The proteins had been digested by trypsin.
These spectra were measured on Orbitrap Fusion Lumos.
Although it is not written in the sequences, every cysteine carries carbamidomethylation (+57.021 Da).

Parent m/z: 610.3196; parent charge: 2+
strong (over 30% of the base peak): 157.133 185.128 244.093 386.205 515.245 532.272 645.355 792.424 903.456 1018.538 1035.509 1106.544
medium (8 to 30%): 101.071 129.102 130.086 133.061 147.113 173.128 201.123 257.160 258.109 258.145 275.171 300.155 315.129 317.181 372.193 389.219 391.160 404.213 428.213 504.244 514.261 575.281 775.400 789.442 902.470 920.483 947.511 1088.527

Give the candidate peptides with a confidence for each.
LADQFLQEQK (high, 99%)

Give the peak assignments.
Q immonium 101.071, y1-H2O 129.102, y1-NH3 130.086, y1 147.113, a2 157.133, b2 185.128, internal DQ 244.093, y2-H2O 257.160, internal QE 258.109, y2-NH3 258.145, y2 275.171, b3 300.155, internal ADQ 315.129, y3-H2O 386.205, internal QFL 389.219, internal DQF 391.160, y3 404.213, b4 428.213, internal DQFL 504.244, y4-H2O 514.261, y4-NH3 515.245, y4 532.272, b5 575.281, y5 645.355, y6-NH3 775.400, y6 792.424, y7-H2O 902.470, y7-NH3 903.456, y7 920.483, y8 1035.509, y9-H2O 1088.527, y9 1106.544